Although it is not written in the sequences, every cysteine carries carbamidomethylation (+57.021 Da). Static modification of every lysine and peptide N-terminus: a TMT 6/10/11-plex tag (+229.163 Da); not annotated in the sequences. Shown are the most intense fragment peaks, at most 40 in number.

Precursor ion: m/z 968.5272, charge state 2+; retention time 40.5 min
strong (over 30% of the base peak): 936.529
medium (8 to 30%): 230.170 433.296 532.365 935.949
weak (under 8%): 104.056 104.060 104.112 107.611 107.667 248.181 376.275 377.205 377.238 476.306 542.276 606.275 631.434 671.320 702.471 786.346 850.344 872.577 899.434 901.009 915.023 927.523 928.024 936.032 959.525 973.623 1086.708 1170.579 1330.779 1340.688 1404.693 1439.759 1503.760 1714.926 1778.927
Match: M[Oxidation]NDEDLTGLAVVGK 99%
Molecular formula: C77[13C]8H144N18[15N]2O28S
Calculated monoisotopic mass: 1935.0389 Da
Share of listed intensity explained: 79%
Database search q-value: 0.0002
Taxon: Oceanidesulfovibrio marinus
Neutral mass: 1935.040 Da
Fragment matches: tag ion 230.170; y1 376.275; b1 377.205; y2 433.296; y3 532.365; b3-CH4SO 542.276; b3 606.275; y4 631.434; b4-CH4SO 671.320; y5 702.471; b5-CH4SO 786.346; b5 850.344; y7 872.577; b6-CH4SO 899.434; parent-CH4SO 2+ 936.529; parent-H2O 2+ 959.525; y8 973.623; y9 1086.708; b9-CH4SO 1170.579; y11 1330.779; b11-CH4SO 1340.688; b11 1404.693; b12-CH4SO 1439.759; b12 1503.760

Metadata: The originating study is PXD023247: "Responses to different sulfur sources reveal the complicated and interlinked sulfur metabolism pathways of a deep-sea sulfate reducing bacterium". Sample species: Oceanidesulfovibrio marinus. Proteolysis was carried out with trypsin. Instrument: Q Exactive Plus; fragmentation: HCD.